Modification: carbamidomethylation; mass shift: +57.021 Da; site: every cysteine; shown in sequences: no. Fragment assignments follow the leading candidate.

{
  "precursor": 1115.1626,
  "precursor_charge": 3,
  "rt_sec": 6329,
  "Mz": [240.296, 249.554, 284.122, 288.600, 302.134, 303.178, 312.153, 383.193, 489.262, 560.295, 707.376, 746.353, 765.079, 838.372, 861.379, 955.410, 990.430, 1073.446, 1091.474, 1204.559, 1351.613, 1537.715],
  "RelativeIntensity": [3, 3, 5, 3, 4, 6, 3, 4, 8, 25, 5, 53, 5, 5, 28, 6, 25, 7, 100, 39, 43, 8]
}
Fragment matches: [(284.122, "b3-H2O"), (302.134, "b3"), (303.178, "y2"), (383.193, "b4-H2O"), (489.262, "y3"), (560.295, "y4"), (707.376, "b8-H2O"), (746.353, "y6"), (861.379, "y7"), (990.430, "y8"), (1073.446, "y9-H2O"), (1091.474, "y9"), (1204.559, "y10"), (1351.613, "y11"), (1537.715, "y12")]
Best candidate: AETVGGPLADLTDM[Oxidation]QCMWFLTEDGEAWQR, 0.65; or AETVGGPLADLTDMQCM[Oxidation]WFLTEDGEAWQR, 0.25
Source protein: NMDA receptor-regulated protein 1 (SMACR_03026, A0A8S8ZTY5)
Residues: 466-494
Neutral mass: 3342.466 Da

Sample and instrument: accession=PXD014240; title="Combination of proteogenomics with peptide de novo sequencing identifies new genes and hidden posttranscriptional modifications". Source organism: Sordaria macrospora. Experimental condition: strain: R19027 (wild type); genotype: wild type; genome: PRJNA391581; material: mycelium; time: 7 days; medium: BMM liquid medium; method: trypsin digestion, pH 8. Cleavage enzyme: trypsin.